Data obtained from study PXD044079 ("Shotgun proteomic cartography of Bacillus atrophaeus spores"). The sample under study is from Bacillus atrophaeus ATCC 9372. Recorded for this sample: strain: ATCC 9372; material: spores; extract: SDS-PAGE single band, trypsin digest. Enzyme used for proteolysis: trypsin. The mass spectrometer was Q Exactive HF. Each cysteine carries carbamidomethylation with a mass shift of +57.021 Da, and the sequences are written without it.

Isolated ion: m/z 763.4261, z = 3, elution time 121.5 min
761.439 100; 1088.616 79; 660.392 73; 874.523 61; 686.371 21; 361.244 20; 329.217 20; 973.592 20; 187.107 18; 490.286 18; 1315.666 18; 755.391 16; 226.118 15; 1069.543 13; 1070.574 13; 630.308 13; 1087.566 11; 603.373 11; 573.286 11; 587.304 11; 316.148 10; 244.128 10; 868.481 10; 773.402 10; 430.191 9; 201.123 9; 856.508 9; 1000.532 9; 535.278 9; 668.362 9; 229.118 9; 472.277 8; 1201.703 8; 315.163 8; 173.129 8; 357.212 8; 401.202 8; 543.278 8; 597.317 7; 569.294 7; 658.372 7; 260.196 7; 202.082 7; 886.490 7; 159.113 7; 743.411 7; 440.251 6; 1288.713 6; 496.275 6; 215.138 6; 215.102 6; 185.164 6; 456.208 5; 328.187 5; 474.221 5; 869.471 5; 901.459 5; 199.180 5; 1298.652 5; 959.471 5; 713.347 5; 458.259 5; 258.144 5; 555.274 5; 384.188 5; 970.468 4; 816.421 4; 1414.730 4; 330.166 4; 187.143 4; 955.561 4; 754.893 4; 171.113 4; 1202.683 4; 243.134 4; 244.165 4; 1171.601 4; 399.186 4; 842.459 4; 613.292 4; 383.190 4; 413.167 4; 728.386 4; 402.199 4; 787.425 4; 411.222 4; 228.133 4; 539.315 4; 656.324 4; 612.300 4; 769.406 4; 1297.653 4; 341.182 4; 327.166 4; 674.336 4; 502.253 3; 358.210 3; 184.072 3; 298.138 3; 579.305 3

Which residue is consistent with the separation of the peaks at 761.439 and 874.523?
The observed gap, 113.084, agrees with the residue mass of leucine or isoleucine (L/I), 113.084.

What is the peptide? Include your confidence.
1) VSGITDLSLNSIDVLTGIETLK (very high)

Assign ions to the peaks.
159.113  a2
171.113  int(GI)
173.129  int(LS-CO)
184.072  int(NS-H2O)
187.107  b2
187.143  int(IT-CO)
201.123  int(LS)
202.082  int(NS)
215.102  int(DV)
215.138  int(IT)
226.118  b3-H2O
228.133  int(LN)
229.118  int(DL)
243.134  int(IE)
244.128  b3
258.144  int(SGI)
260.196  y2
298.138  int(DLS-H2O)
315.163  int(SLN)
316.148  int(DLS)
328.187  int(IDV)
329.217  a4
330.166  int(ITD)
357.212  b4
361.244  y3
401.202  int(TGIE)
402.199  int(SLNS)
430.191  int(NSID)
440.251  b5-H2O
458.259  b5
472.277  y4-H2O
490.286  y4
555.274  b6-H2O
573.286  b6
603.373  y5
658.372  a7
660.392  y6
668.362  b7-H2O
686.371  b7
755.391  b8-H2O
761.439  y7
773.402  b8
856.508  y8-H2O
868.481  b9-H2O
874.523  y8
886.490  b9
973.592  y9
1000.532  b10
1069.543  b11-H2O
1087.566  b11
1088.616  y10
1201.703  y11
1297.653  b13-H2O
1298.652  b13-NH3
1315.666  b13
1414.730  b14

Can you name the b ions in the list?
b2, b3, b4, b5, b6, b7, b8, b9, b10, b11, b13 and b14.